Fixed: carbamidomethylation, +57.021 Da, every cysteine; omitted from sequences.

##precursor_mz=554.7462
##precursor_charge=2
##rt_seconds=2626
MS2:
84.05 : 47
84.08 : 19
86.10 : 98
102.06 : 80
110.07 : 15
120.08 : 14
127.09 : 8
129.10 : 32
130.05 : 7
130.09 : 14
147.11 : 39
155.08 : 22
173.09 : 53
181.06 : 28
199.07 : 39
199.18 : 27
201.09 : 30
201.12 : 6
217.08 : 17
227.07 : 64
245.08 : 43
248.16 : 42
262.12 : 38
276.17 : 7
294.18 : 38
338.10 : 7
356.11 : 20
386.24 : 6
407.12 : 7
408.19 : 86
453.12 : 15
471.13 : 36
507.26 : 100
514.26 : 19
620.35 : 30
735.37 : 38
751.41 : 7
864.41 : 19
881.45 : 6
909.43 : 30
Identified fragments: 84.05 -> immonium E-H2O, 84.08 -> immonium K-NH3, 86.10 -> immonium L/I, 102.06 -> a1, 129.10 -> y1-H2O, 130.09 -> y1-NH3, 147.11 -> y1, 217.08 -> a2, 227.07 -> b2-H2O, 245.08 -> b2, 248.16 -> y2, 356.11 -> b3-H2O, 408.19 -> y3, 471.13 -> b4-H2O, 507.26 -> y4, 620.35 -> y5, 735.37 -> y6, 864.41 -> y7
Candidate peptides:
1. EDEDIVCTK [99%]
Modified residues: only the fixed ones
Chemical formula: C44H73N11O20S
Explained intensity: 66%
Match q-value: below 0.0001
Organism: Mus musculus
Measured neutral mass: 1107.478 Da
Order taken from the database: E1-D2

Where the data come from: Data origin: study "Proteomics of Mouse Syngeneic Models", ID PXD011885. Origin (species): Mus musculus. Sample conditions: strain: LLCsr; tumor type: lung cancer; extract: membrane-enriched fraction. Proteolysis: trypsin. Precursors were fragmented using HCD; instrument: Q Exactive.